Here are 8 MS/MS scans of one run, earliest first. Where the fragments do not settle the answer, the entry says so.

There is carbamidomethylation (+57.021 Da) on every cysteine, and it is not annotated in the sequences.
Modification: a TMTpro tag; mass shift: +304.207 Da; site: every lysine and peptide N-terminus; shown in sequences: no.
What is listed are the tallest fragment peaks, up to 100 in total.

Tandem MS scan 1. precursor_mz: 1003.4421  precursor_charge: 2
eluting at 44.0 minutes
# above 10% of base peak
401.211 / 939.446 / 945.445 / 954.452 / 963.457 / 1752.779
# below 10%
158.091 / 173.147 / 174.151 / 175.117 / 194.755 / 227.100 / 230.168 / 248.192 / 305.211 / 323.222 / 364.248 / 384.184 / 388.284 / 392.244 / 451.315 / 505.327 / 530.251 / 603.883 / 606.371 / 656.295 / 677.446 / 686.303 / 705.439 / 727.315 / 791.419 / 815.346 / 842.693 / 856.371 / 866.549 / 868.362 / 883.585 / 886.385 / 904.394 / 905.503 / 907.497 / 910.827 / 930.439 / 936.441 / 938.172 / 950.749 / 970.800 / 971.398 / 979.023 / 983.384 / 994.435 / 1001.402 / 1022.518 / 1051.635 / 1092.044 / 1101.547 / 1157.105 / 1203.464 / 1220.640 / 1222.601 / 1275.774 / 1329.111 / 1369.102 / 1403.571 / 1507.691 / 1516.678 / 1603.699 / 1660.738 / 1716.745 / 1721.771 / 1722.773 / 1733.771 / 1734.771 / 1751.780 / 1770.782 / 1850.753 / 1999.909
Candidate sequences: {"SLTVSDDAESS[Phospho]EPER": "low", "SLTVSDDAES[Phospho]SEPER": "low"}
Too few site-determining ions to place the modification firmly.
Fragment annotation, assuming the first: {"158.091": "y1-NH3", "175.117": "y1", "227.100": "int EP", "305.211": "cleaved tag", "364.248": "a1", "384.184": "y3-NH3", "392.244": "b1", "401.211": "y3", "505.327": "b2", "530.251": "y4", "606.371": "b3", "677.446": "a4", "686.303": "y6-H3PO4", "705.439": "b4", "815.346": "y7-H3PO4", "886.385": "y8-H3PO4", "907.497": "b6", "954.452": "precursor-H3PO4^2", "994.435": "precursor-H2O^2", "1001.402": "y9-H3PO4", "1022.518": "b7", "1203.464": "y11-H3PO4", "1222.601": "b9", "1403.571": "y13-H3PO4", "1507.691": "b12-H3PO4", "1733.771": "b14-H3PO4"}

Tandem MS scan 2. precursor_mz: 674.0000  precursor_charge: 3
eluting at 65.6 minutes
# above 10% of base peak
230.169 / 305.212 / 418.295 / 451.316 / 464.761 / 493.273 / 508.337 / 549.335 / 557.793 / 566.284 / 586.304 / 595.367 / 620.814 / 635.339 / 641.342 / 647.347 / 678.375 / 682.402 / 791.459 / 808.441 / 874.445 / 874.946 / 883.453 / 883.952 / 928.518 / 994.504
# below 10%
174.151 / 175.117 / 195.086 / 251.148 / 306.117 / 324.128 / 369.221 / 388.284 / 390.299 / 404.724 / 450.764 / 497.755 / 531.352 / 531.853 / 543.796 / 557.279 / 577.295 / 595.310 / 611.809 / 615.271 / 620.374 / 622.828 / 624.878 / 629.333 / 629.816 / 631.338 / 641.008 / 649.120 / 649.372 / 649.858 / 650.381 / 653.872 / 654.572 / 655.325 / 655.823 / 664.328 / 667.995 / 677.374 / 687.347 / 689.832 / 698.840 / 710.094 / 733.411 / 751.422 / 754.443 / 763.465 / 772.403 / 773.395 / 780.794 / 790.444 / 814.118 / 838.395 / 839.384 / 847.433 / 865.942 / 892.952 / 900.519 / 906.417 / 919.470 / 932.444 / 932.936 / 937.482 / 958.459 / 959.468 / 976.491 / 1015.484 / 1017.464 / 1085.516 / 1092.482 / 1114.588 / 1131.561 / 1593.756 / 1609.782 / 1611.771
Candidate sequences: {"LMELHGEGS[Phospho]SSGK": "very high"}
Chemical formula: C70[13C]14H141N18[15N]4O30PS | Explained intensity: 62% | Bond coverage: 12 of 12
Fragment annotation: {"195.086": "int HG", "251.148": "int LH", "305.212": "cleaved tag", "306.117": "int HGE-H2O", "324.128": "int HGE", "390.299": "a1", "404.724": "y6-H3PO4^2", "418.295": "b1", "451.316": "y1", "464.761": "b5^2", "493.273": "b6^2", "497.755": "y8-H3PO4^2", "508.337": "y2", "549.335": "b2", "557.793": "b7^2", "566.284": "y9-H3PO4^2", "577.295": "b8-H2O^2", "586.304": "b8^2", "595.367": "y3", "615.271": "y9^2", "620.814": "b9-H3PO4^2", "622.828": "y10-H3PO4^2", "641.342": "precursor-H3PO4^3", "650.381": "a3", "664.328": "b10-H3PO4^2", "667.995": "precursor-H2O^3", "678.375": "b3", "682.402": "y4", "687.347": "y11-H3PO4^2", "751.422": "y5-H3PO4", "763.465": "a4", "791.459": "b4", "808.441": "y6-H3PO4", "900.519": "a5", "906.417": "y6", "928.518": "b5", "937.482": "y7-H3PO4", "994.504": "y8-H3PO4", "1092.482": "y8", "1114.588": "b7", "1131.561": "y9-H3PO4"}

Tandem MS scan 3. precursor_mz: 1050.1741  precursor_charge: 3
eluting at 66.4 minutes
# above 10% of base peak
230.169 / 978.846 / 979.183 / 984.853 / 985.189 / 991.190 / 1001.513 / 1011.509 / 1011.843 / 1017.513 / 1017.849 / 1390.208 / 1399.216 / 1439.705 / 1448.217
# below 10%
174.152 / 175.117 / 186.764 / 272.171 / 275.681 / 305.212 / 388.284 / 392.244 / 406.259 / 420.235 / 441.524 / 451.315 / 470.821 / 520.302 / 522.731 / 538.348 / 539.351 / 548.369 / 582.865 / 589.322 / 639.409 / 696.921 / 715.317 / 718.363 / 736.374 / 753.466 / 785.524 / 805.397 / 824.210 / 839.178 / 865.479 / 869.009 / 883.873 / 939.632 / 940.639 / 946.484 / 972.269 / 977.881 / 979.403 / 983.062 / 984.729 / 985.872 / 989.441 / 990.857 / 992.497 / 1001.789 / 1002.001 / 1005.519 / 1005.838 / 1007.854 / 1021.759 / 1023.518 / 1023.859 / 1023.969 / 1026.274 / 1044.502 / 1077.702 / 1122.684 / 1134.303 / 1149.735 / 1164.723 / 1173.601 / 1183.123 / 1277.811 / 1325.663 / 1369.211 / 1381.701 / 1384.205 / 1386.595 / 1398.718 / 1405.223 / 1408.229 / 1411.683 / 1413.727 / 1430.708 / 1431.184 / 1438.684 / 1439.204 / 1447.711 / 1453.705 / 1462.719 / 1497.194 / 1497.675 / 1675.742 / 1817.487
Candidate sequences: {"SQSES[Phospho]S[Phospho]DEVTELDLSHGKK": "low", "SQS[Phospho]ESS[Phospho]DEVTELDLSHGKK": "very low", "SQSES[Phospho]SDEVT[Phospho]ELDLSHGKK": "very low", "SQSESS[Phospho]DEVT[Phospho]ELDLSHGKK": "very low"}
Too few site-determining ions to place the modification firmly.
Fragment annotation, assuming the first: {"305.212": "cleaved tag", "392.244": "b1", "451.315": "y1", "470.821": "y3^2", "520.302": "b2", "539.351": "y4^2", "582.865": "y5^2", "589.322": "b3-H2O", "639.409": "y6^2", "696.921": "y7^2", "718.363": "b4-H2O", "736.374": "b4", "753.466": "y8^2", "805.397": "b5-H3PO4", "940.639": "y3", "1017.513": "precursor-H3PO4^3", "1017.849": "precursor-H3PO4^3+i", "1044.502": "precursor-NH3^3", "1077.702": "y4", "1164.723": "y5", "1277.811": "y6"}

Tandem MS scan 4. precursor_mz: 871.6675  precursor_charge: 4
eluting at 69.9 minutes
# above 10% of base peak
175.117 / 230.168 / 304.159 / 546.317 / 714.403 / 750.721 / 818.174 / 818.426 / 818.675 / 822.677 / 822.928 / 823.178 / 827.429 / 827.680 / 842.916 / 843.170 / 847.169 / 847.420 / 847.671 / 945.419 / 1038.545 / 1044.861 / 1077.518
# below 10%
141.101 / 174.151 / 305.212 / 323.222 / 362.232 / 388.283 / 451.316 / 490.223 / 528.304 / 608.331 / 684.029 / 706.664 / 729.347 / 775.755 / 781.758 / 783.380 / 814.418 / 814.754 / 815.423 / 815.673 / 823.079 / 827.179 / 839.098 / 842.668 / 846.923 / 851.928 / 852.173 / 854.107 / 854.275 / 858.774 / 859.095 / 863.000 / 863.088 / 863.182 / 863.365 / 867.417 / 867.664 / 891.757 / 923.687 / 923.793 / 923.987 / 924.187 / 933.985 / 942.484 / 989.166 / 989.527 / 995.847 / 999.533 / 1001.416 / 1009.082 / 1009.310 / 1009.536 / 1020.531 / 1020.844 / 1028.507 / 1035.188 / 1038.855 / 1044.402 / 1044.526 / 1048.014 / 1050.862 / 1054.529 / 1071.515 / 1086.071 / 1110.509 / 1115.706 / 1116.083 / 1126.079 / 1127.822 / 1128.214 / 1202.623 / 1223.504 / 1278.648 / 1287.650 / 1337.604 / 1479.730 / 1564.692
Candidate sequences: {"GPSPAPASS[Phospho]PKREVLYDSEGLS[Phospho]GEER": "low", "GPSPAPAS[Phospho]SPKREVLYDSEGLS[Phospho]GEER": "very low", "GPSPAPASS[Phospho]PKREVLYDS[Phospho]EGLSGEER": "very low"}
Too few site-determining ions to place the modification firmly.
Fragment annotation, assuming the first: {"175.117": "y1", "304.159": "y2", "305.212": "cleaved tag", "362.232": "b1", "490.223": "y4", "528.304": "b3-H2O", "546.317": "b3", "684.029": "b14^3", "714.403": "b5", "729.347": "y7-H3PO4", "783.380": "y17^3", "814.418": "b17^3", "814.754": "b17^3+i", "847.169": "precursor-H3PO4^4", "847.420": "precursor-H3PO4^4+i", "847.671": "precursor-H3PO4^4+2i", "867.417": "precursor-NH3^4", "867.664": "precursor-NH3^4+i", "945.419": "y9-H3PO4", "1038.545": "b9-H3PO4", "1223.504": "y11-H3PO4", "1564.692": "y14-H3PO4"}

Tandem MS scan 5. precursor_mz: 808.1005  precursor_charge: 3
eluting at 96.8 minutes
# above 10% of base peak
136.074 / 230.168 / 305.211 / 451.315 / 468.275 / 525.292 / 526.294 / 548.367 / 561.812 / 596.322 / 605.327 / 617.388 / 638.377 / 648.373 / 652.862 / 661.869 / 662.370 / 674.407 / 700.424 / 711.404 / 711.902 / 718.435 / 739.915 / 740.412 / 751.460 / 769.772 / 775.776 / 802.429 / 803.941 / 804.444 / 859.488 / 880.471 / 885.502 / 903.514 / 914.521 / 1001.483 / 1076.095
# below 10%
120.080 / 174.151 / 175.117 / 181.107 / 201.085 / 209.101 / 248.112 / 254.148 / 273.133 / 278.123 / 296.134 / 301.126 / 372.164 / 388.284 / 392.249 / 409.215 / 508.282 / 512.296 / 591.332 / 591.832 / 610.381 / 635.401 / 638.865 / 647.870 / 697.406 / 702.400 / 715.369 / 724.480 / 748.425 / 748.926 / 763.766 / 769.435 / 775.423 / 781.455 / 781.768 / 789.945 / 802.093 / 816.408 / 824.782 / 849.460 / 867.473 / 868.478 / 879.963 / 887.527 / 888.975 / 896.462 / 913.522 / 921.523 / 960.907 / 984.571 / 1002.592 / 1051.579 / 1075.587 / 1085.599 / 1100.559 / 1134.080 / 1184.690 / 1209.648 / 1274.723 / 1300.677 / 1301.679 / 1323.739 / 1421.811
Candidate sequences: {"YGLIYHASLVGQTS[Phospho]PK": "high", "YGLIYHASLVGQT[Phospho]SPK": "very low"}
Too few site-determining ions to place the modification firmly.
Chemical formula: C96[13C]14H175N22[15N]4O32P | Explained intensity: 70% | Bond coverage: 15 of 15
Fragment annotation, assuming the first: {"136.074": "imm Y", "181.107": "int HA-CO", "209.101": "int HA", "273.133": "int YH-CO", "278.123": "int HAS-H2O", "296.134": "int HAS", "301.126": "int YH", "305.211": "cleaved tag", "372.164": "int YHA", "409.215": "int HASL", "451.315": "y1", "468.275": "b1", "525.292": "b2", "526.294": "b6^2", "548.367": "y2", "561.812": "b7^2", "596.322": "b8-H2O^2", "605.327": "b8^2", "610.381": "a3", "617.388": "y3-H3PO4", "638.377": "b3", "652.862": "b9-H2O^2", "661.869": "b9^2", "662.370": "b9^2+i", "702.400": "b10-H2O^2", "711.404": "b10^2", "711.902": "b10^2+i", "715.369": "y3", "718.435": "y4-H3PO4", "739.915": "b11^2", "740.412": "b11^2+i", "751.460": "b4", "802.093": "precursor-H2O^3", "802.429": "precursor-NH3^3", "803.941": "b12^2", "804.444": "b12^2+i", "816.408": "y4", "888.975": "b14-H3PO4^2", "903.514": "y6-H3PO4", "914.521": "b5", "1001.483": "y6", "1051.579": "b6", "1100.559": "y7", "1209.648": "b8", "1300.677": "y9", "1301.679": "y9+i"}

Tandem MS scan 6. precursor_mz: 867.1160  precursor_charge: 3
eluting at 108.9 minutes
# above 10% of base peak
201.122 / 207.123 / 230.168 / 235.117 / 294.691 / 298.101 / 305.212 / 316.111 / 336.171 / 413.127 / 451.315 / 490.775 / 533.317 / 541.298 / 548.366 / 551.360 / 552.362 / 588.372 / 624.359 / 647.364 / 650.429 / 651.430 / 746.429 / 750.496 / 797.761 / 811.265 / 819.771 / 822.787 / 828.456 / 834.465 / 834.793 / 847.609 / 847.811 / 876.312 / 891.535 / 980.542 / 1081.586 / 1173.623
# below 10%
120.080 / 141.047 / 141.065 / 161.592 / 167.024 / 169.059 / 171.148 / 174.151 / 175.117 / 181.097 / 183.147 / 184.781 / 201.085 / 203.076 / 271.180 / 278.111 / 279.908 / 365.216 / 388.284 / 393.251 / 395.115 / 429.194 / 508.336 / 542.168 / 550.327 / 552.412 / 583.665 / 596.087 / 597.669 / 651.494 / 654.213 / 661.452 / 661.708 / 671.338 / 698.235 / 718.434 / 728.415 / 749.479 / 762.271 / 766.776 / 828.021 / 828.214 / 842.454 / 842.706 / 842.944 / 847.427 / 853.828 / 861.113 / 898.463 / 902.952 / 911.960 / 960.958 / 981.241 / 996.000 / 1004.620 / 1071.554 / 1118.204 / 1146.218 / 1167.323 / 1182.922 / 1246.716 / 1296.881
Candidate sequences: {"LDNVPHTPS[Phospho]SYIETLPK": "very low", "LDNVPHTPSSY[Phospho]IETLPK": "very low", "LDNVPHTPSS[Phospho]YIETLPK": "very low"}
Too few site-determining ions to place the modification firmly.
Fragment annotation, assuming the first: {"305.212": "cleaved tag", "451.315": "y1", "490.775": "b6^2", "533.317": "b2", "541.298": "b7^2", "548.366": "y2", "647.364": "b3", "661.452": "y3", "718.434": "a4", "728.415": "b4-H2O", "746.429": "b4", "834.465": "precursor-H3PO4^3", "834.793": "precursor-H3PO4^3+i", "861.113": "precursor-H2O^3", "891.535": "y5", "960.958": "b14-H2O^2", "980.542": "b6", "1004.620": "y6", "1081.586": "b7"}

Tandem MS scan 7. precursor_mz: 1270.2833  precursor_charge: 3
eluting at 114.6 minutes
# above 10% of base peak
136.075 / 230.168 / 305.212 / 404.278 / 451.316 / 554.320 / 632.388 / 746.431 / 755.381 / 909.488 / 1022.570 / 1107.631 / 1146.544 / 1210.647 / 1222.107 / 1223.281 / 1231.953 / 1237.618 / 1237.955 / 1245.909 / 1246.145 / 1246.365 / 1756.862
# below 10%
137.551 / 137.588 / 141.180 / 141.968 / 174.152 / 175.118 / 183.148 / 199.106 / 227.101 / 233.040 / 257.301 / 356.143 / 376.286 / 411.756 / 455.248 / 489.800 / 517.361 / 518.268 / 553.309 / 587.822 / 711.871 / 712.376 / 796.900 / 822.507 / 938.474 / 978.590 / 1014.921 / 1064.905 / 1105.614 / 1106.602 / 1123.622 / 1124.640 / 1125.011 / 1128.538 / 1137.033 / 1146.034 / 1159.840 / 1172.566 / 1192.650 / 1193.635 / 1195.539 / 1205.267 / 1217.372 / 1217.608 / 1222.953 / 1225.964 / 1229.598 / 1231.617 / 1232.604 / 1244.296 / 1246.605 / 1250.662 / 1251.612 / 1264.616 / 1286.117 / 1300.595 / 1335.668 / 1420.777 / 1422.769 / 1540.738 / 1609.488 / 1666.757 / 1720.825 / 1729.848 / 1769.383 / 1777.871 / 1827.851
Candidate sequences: {"VLDNYLTSPLPEEVDETS[Phospho]AEDEGVSQRK": "moderate", "VLDNYLTSPLPEEVDET[Phospho]SAEDEGVSQRK": "very low"}
Too few site-determining ions to place the modification firmly.
Fragment annotation, assuming the first: {"136.075": "imm Y", "305.212": "cleaved tag", "356.143": "int PEE", "376.286": "a1", "404.278": "b1", "411.756": "y4^2", "451.316": "y1", "489.800": "y6^2", "517.361": "b2", "554.320": "y7^2", "632.388": "b3", "711.871": "y10^2", "712.376": "y10^2+i", "746.431": "b4", "796.900": "y12-H3PO4^2", "822.507": "y4", "909.488": "b5", "978.590": "y6", "1022.570": "b6", "1105.614": "b7-H2O", "1106.602": "b7-NH3", "1107.631": "y7", "1123.622": "b7", "1146.034": "y18-H3PO4^2", "1192.650": "b8-H2O", "1193.635": "b8-NH3", "1210.647": "b8", "1237.618": "precursor-H3PO4^3", "1264.616": "precursor-NH3^3", "1420.777": "b10"}

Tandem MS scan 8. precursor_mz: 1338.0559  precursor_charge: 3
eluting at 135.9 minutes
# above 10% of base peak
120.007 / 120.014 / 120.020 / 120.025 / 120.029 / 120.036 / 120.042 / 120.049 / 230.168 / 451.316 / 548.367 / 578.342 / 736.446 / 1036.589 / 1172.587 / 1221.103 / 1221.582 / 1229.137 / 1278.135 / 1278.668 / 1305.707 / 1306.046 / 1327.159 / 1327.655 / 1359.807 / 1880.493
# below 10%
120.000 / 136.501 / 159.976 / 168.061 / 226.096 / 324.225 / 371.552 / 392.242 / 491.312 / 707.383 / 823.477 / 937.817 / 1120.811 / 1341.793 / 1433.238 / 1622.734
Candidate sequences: {"SVSEINS[Phospho]DDELSGKGYALVPIIVNSSTPK": "moderate", "SVSEINSDDELS[Phospho]GKGYALVPIIVNSSTPK": "very low", "SVSEINSDDELSGKGY[Phospho]ALVPIIVNSSTPK": "very low"}
Too few site-determining ions to place the modification firmly.
Fragment annotation, assuming the first: {"324.225": "int PII", "392.242": "b1", "451.316": "y1", "491.312": "b2", "548.367": "y2", "578.342": "b3", "707.383": "b4", "736.446": "y4", "823.477": "y5", "1036.589": "y7", "1327.159": "b19^2", "1327.655": "b19^2+i", "1341.793": "y10-H2O", "1359.807": "y10"}

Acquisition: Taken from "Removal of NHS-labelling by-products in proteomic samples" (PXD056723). The study's record names Homo sapiens and Bos taurus. The study develops a post-labelling treatment to reverse over-labelling of serine, threonine and tyrosine residues by NHS-ester isobaric (TMT) reagents, aiming to improve identification and quantitation. A BSA/casein digest was treated with methanol, ammonium hydroxide, hydroxylamine or methylamine, and TMTpro-labelled Expi293 human cell peptides were quenched with Tris, hydroxylamine or methylamine, then pooled and phospho-enriched to test compatibility with phosphopeptides. Sample conditions: strain: Expi293; material: cell line tryptic peptides; treatment: pooled quench conditions; extract: phosphopeptide enriched (Zr IMAC); pooled channels: Tris, hydroxylamine, methylamine quench. The protein sample was treated with trypsin for digestion. Fragmentation was carried out by HCD, with Orbitrap Ascend as the instrument.